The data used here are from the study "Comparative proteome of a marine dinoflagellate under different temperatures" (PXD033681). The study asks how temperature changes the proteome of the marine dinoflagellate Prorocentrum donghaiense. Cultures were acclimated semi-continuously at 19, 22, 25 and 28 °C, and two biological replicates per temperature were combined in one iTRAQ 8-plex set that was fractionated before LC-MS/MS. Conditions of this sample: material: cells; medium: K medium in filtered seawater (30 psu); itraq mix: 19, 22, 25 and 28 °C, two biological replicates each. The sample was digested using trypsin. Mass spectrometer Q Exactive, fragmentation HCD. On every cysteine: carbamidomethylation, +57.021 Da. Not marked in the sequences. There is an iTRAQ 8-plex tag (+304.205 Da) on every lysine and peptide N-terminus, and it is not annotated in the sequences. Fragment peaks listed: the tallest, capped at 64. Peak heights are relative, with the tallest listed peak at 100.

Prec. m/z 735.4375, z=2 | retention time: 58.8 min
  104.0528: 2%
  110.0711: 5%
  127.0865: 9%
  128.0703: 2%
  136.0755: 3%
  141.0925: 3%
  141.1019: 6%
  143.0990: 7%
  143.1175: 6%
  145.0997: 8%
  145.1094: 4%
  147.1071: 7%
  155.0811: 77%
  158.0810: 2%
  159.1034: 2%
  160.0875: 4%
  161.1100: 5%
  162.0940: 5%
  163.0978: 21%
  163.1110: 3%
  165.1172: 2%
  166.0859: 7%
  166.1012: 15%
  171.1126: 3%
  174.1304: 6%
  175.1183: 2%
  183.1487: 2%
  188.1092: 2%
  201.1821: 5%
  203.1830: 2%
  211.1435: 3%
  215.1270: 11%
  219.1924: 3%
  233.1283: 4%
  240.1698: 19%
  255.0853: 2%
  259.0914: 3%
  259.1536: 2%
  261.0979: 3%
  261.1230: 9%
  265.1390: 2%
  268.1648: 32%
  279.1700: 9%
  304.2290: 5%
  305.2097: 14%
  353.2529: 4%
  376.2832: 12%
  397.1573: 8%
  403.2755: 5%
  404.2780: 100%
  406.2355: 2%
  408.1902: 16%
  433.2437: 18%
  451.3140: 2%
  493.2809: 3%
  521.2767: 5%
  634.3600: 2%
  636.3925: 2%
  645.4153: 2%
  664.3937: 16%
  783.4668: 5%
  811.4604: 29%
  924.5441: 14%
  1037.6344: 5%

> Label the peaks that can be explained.
y1 166.0859, y2 279.1700, y4 433.2437, b1 404.2780, b3 664.3937, b4 811.4604, b5 924.5441, b6 1037.6344, a1 376.2832, a3 636.3925, a4 783.4668, int(LPG) 268.1648, int(PYF) 408.1902, int(PYFI) 521.2767, int(PYFIL) 634.3600, immonium Y 136.0755, intact tag 305.2097

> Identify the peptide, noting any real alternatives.
* VPYFILPGIF - very strong

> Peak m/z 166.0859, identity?
The ion observed at m/z 166.0859 is y1. It represents the last residue (F), charge 1+.

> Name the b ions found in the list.
b1, b3, b4, b5 and b6.

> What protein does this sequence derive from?
Uncharacterized protein (PCOR1329_LOCUS11985, A0ABN9QKS6, Prorocentrum cordatum), residues 1067 to 1076 (shared; other genes: 2).